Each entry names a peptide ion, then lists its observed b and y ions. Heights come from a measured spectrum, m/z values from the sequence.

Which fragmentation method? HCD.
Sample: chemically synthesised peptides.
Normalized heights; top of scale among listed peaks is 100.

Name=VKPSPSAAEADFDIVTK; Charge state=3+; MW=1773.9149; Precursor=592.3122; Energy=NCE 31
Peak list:
147.113 (rel. int. 22) (y1+)
228.171 (rel. int. 49) (b2+)
248.160 (rel. int. 50) (y2+)
255.158 (rel. int. 1) (b5++)
298.674 (rel. int. 3) (b6++)
334.192 (rel. int. 16) (b7++)
347.229 (rel. int. 42) (y3+)
361.708 (rel. int. 8) (y6++)
369.711 (rel. int. 16) (b8++)
419.221 (rel. int. 4) (y7++)
434.232 (rel. int. 13) (b9++)
454.740 (rel. int. 3) (y8++)
460.313 (rel. int. 30) (y4+)
469.751 (rel. int. 2) (b10++)
575.340 (rel. int. 54) (y5+)
658.312 (rel. int. 6) (b13++)
667.377 (rel. int. 49) (b7+)
682.341 (rel. int. 31) (y13++)
722.408 (rel. int. 67) (y6+)
725.857 (rel. int. 4) (y14++)
738.414 (rel. int. 43) (b8+)
774.383 (rel. int. 13) (y15++)
837.435 (rel. int. 100) (y7+)
838.430 (rel. int. 40) (y16++)
867.457 (rel. int. 41) (b9+)
908.472 (rel. int. 87) (y8+)
938.494 (rel. int. 5) (b10+)
1037.515 (rel. int. 32) (y9+)
1053.521 (rel. int. 7) (b11+)
1108.552 (rel. int. 12) (y10+)
1179.589 (rel. int. 3) (y11+)
1266.621 (rel. int. 2) (y12+)
1315.616 (rel. int. 3) (b13+)
1363.674 (rel. int. 2) (y13+)

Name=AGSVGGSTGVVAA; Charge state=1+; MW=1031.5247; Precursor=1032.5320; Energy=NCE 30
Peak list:
216.098 (rel. int. 9) (b3+)
260.160 (rel. int. 11) (y3+)
315.166 (rel. int. 12) (b4+)
429.209 (rel. int. 15) (b6+)
516.241 (rel. int. 18) (b7+)
617.289 (rel. int. 19) (b8+)
674.310 (rel. int. 50) (b9+)
773.379 (rel. int. 100) (b10+)
872.447 (rel. int. 46) (b11+)
943.484 (rel. int. 24) (b12+)

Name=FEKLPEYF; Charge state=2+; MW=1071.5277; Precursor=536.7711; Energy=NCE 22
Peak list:
166.086 (rel. int. 100) (y1+)
277.118 (rel. int. 20) (b2+)
329.150 (rel. int. 34) (y2+)
372.700 (rel. int. 4) (b6++)
405.213 (rel. int. 6) (b3+)
454.232 (rel. int. 27) (b7++)
518.297 (rel. int. 23) (b4+)
555.245 (rel. int. 19) (y4+)
615.350 (rel. int. 2) (b5+)
668.329 (rel. int. 5) (y5+)
744.393 (rel. int. 44) (b6+)
796.424 (rel. int. 37) (y6+)
907.456 (rel. int. 58) (b7+)
925.467 (rel. int. 12) (y7+)

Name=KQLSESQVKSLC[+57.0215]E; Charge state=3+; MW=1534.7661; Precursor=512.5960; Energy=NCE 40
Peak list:
148.060 (rel. int. 100) (y1+)
257.161 (rel. int. 13) (b2+)
308.091 (rel. int. 31) (y2+)
370.245 (rel. int. 24) (b3+)
401.209 (rel. int. 9) (b7++)
421.175 (rel. int. 3) (y3+)
457.277 (rel. int. 12) (b4+)
558.306 (rel. int. 9) (b10++)
586.320 (rel. int. 22) (b5+)
614.848 (rel. int. 3) (b11++)
636.302 (rel. int. 28) (y5+)
673.352 (rel. int. 10) (b6+)
735.371 (rel. int. 12) (y6+)
801.410 (rel. int. 18) (b7+)
900.479 (rel. int. 18) (b8+)

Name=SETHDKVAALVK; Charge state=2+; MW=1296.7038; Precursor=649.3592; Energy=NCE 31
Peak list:
147.113 (rel. int. 68) (y1+)
217.082 (rel. int. 27) (b2+)
246.181 (rel. int. 58) (y2+)
318.130 (rel. int. 5) (b3+)
359.265 (rel. int. 13) (y3+)
399.193 (rel. int. 2) (b7++)
430.302 (rel. int. 11) (y4+)
434.712 (rel. int. 6) (b8++)
455.188 (rel. int. 16) (b4+)
470.230 (rel. int. 28) (b9++)
490.798 (rel. int. 61) (y9++)
501.340 (rel. int. 15) (y5+)
526.772 (rel. int. 53) (b10++)
541.322 (rel. int. 100) (y10++)
570.215 (rel. int. 33) (b5+)
576.306 (rel. int. 18) (b11++)
600.408 (rel. int. 14) (y6+)
605.843 (rel. int. 6) (y11++)
698.310 (rel. int. 13) (b6+)
728.503 (rel. int. 24) (y7+)
797.379 (rel. int. 17) (b7+)
843.530 (rel. int. 37) (y8+)
868.416 (rel. int. 13) (b8+)
939.453 (rel. int. 26) (b9+)
980.589 (rel. int. 15) (y9+)
1052.537 (rel. int. 52) (b10+)
1081.636 (rel. int. 8) (y10+)
1151.605 (rel. int. 27) (b11+)

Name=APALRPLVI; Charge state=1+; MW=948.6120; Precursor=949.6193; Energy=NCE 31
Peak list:
169.097 (rel. int. 7) (b2+)
240.134 (rel. int. 14) (b3+)
353.218 (rel. int. 11) (b4+)
441.307 (rel. int. 20) (y4+)
509.319 (rel. int. 100) (b5+)
597.408 (rel. int. 4) (y5+)
710.492 (rel. int. 6) (y6+)
719.456 (rel. int. 4) (b7+)
781.529 (rel. int. 6) (y7+)
818.525 (rel. int. 42) (b8+)

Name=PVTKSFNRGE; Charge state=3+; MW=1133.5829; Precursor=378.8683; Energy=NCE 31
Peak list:
197.128 (rel. int. 9) (b2+)
298.176 (rel. int. 4) (b3+)
361.183 (rel. int. 3) (y3+)
419.214 (rel. int. 12) (y7++)
469.738 (rel. int. 15) (y8++)
475.226 (rel. int. 25) (y4+)
519.272 (rel. int. 10) (y9++)
622.294 (rel. int. 28) (y5+)
709.326 (rel. int. 100) (y6+)
837.421 (rel. int. 25) (y7+)
938.469 (rel. int. 8) (y8+)

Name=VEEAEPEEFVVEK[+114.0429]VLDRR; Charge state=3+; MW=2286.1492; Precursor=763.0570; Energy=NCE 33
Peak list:
175.119 (rel. int. 6) (y1+)
229.118 (rel. int. 24) (b2+)
331.220 (rel. int. 17) (y2+)
358.161 (rel. int. 8) (b3+)
429.198 (rel. int. 4) (b4+)
450.772 (rel. int. 1) (y6++)
564.828 (rel. int. 2) (y8++)
614.362 (rel. int. 1) (y9++)
687.896 (rel. int. 5) (y10++)
752.418 (rel. int. 8) (y11++)
816.939 (rel. int. 5) (y12++)
865.465 (rel. int. 100) (y13++)
900.537 (rel. int. 2) (y6+)
921.462 (rel. int. 5) (b15++)
929.987 (rel. int. 17) (y14++)
965.505 (rel. int. 34) (y15++)
1030.026 (rel. int. 44) (y16++)
1094.548 (rel. int. 10) (y17++)

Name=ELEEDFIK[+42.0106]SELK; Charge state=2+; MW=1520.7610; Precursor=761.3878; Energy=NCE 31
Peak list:
147.113 (rel. int. 12) (y1+)
243.134 (rel. int. 33) (b2+)
260.197 (rel. int. 17) (y2+)
372.177 (rel. int. 10) (b3+)
380.234 (rel. int. 2) (y6++)
389.239 (rel. int. 7) (y3+)
453.768 (rel. int. 3) (y7++)
476.271 (rel. int. 57) (y4+)
501.219 (rel. int. 3) (b4+)
616.246 (rel. int. 8) (b5+)
646.377 (rel. int. 100) (y5+)
759.461 (rel. int. 57) (y6+)
763.314 (rel. int. 4) (b6+)
876.399 (rel. int. 1) (b7+)
906.529 (rel. int. 44) (y7+)
1021.556 (rel. int. 59) (y8+)
1150.599 (rel. int. 50) (y9+)
1279.642 (rel. int. 42) (y10+)
1392.726 (rel. int. 1) (y11+)

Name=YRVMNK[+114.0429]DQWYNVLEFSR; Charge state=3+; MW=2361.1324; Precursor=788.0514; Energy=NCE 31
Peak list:
175.119 (rel. int. 9) (y1+)
262.151 (rel. int. 9) (y2+)
320.172 (rel. int. 13) (b2+)
409.219 (rel. int. 26) (y3+)
419.240 (rel. int. 6) (b3+)
453.734 (rel. int. 5) (b6++)
511.248 (rel. int. 9) (b7++)
538.262 (rel. int. 44) (y4+)
550.281 (rel. int. 24) (b4+)
575.277 (rel. int. 8) (b8++)
651.346 (rel. int. 95) (y5+)
664.324 (rel. int. 24) (b5+)
668.317 (rel. int. 18) (b9++)
749.848 (rel. int. 13) (b10++)
750.414 (rel. int. 48) (y6+)
806.870 (rel. int. 10) (b11++)
856.404 (rel. int. 8) (b12++)
864.457 (rel. int. 100) (y7+)
906.461 (rel. int. 9) (b6+)
1021.488 (rel. int. 25) (b7+)
1027.521 (rel. int. 83) (y8+)
1149.547 (rel. int. 19) (b8+)
1213.600 (rel. int. 27) (y9+)
1335.626 (rel. int. 5) (b9+)
1341.659 (rel. int. 5) (y10+)
1456.686 (rel. int. 2) (y11+)

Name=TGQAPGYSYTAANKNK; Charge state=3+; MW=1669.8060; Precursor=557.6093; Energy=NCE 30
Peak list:
131.081 (rel. int. 7) (y2++)
147.113 (rel. int. 2) (y1+)
159.076 (rel. int. 13) (b2+)
261.156 (rel. int. 6) (y2+)
287.135 (rel. int. 26) (b3+)
323.188 (rel. int. 2) (y6++)
358.172 (rel. int. 11) (b4+)
373.711 (rel. int. 2) (y7++)
389.251 (rel. int. 3) (y3+)
455.243 (rel. int. 1) (y8++)
498.759 (rel. int. 2) (y9++)
503.294 (rel. int. 4) (y4+)
512.246 (rel. int. 1) (b6+)
574.331 (rel. int. 7) (y5+)
580.291 (rel. int. 4) (y10++)
608.801 (rel. int. 7) (y11++)
645.368 (rel. int. 10) (y6+)
657.328 (rel. int. 100) (y12++)
675.310 (rel. int. 3) (b7+)
692.846 (rel. int. 37) (y13++)
746.416 (rel. int. 12) (y7+)
756.876 (rel. int. 2) (y14++)
762.342 (rel. int. 1) (b8+)
785.386 (rel. int. 5) (y15++)
909.479 (rel. int. 6) (y8+)
996.511 (rel. int. 10) (y9+)
1159.574 (rel. int. 2) (y10+)
1216.596 (rel. int. 3) (y11+)
1313.648 (rel. int. 2) (y12+)

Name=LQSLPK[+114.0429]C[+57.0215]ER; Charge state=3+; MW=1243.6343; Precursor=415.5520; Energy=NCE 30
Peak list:
175.119 (rel. int. 15) (y1+)
242.150 (rel. int. 18) (b2+)
304.162 (rel. int. 6) (y2+)
329.182 (rel. int. 11) (b3+)
353.669 (rel. int. 2) (y4++)
402.195 (rel. int. 100) (y5++)
442.266 (rel. int. 3) (b4+)
458.737 (rel. int. 6) (y6++)
464.192 (rel. int. 31) (y3+)
706.330 (rel. int. 11) (y4+)
803.383 (rel. int. 49) (y5+)
916.467 (rel. int. 2) (y6+)

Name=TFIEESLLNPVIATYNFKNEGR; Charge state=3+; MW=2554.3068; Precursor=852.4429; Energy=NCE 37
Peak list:
175.119 (rel. int. 10) (y1+)
232.140 (rel. int. 20) (y2+)
249.123 (rel. int. 100) (b2+)
361.183 (rel. int. 5) (y3+)
362.207 (rel. int. 10) (b3+)
475.226 (rel. int. 13) (y4+)
491.250 (rel. int. 7) (b4+)
564.775 (rel. int. 3) (y9++)
600.294 (rel. int. 5) (y10++)
603.321 (rel. int. 12) (y5+)
656.836 (rel. int. 9) (y11++)
706.370 (rel. int. 5) (y12++)
707.325 (rel. int. 2) (b6+)
750.389 (rel. int. 14) (y6+)
754.896 (rel. int. 17) (y13++)
811.918 (rel. int. 3) (y14++)
820.409 (rel. int. 3) (b7+)
864.432 (rel. int. 24) (y7+)
1027.496 (rel. int. 32) (y8+)
1128.543 (rel. int. 44) (y9+)
1199.580 (rel. int. 93) (y10+)
1312.664 (rel. int. 60) (y11+)
1411.733 (rel. int. 14) (y12+)
1508.786 (rel. int. 67) (y13+)
1622.828 (rel. int. 17) (y14+)
1735.913 (rel. int. 4) (y15+)

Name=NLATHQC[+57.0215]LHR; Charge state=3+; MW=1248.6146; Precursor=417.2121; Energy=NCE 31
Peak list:
175.119 (rel. int. 56) (y1+)
228.134 (rel. int. 16) (b2+)
312.178 (rel. int. 26) (y2+)
357.179 (rel. int. 9) (y5++)
425.262 (rel. int. 16) (y3+)
425.709 (rel. int. 100) (y6++)
476.233 (rel. int. 58) (y7++)
511.751 (rel. int. 91) (y8++)
568.293 (rel. int. 12) (y9++)
585.293 (rel. int. 46) (y4+)
713.351 (rel. int. 74) (y5+)
850.410 (rel. int. 14) (y6+)